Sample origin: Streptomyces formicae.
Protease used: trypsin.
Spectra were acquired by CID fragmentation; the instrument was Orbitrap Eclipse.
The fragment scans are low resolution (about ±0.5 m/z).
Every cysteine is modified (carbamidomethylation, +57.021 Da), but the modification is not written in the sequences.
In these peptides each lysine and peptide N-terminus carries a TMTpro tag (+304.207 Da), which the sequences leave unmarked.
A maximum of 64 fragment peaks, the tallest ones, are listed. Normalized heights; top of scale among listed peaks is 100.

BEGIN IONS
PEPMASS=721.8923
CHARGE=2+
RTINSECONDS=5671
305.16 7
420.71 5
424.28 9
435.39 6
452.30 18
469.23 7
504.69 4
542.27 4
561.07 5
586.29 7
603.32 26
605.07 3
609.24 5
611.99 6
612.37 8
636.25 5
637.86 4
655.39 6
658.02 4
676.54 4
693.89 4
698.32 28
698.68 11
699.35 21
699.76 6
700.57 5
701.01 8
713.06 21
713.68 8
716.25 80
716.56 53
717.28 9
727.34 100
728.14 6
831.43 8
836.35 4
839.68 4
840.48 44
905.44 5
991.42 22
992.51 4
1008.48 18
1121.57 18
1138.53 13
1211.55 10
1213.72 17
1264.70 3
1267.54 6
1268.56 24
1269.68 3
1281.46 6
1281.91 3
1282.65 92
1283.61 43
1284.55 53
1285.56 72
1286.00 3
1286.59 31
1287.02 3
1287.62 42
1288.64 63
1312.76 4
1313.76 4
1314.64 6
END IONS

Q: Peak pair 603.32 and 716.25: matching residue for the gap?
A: Here the gap is 112.93, a match for leucine or isoleucine (L/I) with its residue mass of 113.08.

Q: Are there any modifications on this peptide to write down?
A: No, nothing to report.

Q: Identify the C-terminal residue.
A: It is arginine (R).

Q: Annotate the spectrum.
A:
ion	m/z
y3	435.39
y5	603.32
y6	716.25
y7	831.43
y8	991.42
b1	452.30
b2	612.37
b3	727.34
b4	840.48
b6	1008.48
b7	1121.57
b8	1268.56
y2-17	305.16
y5-17	586.29
a1	424.28
parent-18^2+	713.06
b3 13C	728.14
y8 13C	992.51
b8 13C	1269.68

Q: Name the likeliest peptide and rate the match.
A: FCDLPALFR, 0.99

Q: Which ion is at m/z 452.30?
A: That peak, m/z 452.30, is b1: the first residue (F), charge 1+.

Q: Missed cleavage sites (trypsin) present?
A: Count: 0.